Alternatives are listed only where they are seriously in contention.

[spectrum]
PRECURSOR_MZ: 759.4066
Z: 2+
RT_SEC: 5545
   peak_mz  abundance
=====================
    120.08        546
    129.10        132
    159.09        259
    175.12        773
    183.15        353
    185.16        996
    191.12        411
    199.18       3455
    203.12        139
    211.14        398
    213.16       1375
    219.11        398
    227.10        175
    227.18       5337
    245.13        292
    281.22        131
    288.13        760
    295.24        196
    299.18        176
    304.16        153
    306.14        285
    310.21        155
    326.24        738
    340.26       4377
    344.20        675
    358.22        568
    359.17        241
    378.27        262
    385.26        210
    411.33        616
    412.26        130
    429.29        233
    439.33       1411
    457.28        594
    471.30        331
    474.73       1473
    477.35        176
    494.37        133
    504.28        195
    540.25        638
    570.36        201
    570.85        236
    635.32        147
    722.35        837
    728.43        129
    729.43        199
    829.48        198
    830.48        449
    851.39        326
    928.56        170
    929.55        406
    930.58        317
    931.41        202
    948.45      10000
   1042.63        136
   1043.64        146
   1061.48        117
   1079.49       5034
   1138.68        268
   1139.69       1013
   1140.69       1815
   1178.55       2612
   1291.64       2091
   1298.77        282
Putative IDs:
- LILVMPESMSIER - 0.65
- LILVMPESMSLER - 0.35
I/L variants: identical fragment masses.
Assignments, assuming the first: y8 (948.45); b2 (227.18); y9 (1079.49); b3 (340.26); a2 (199.18); y10 (1178.55); y11 (1291.64); y8++ (474.73); b4 (439.33); int LV (213.16); int LV-CO (185.16); y6 (722.35); y1 (175.12); int ILV (326.24); int LVM (344.20); y9++ (540.25); a4 (411.33); int ILVM (457.28); y7 (851.39); y4 (504.28); int PE (227.10); y2 (304.16); y5 (635.32); y9-H2O (1061.48)

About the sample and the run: This sample is of Methylocystis hydrogenophila origin. Sample conditions: strain: SC2; material: cells. Protease used: trypsin. MS/MS acquired on Q Exactive.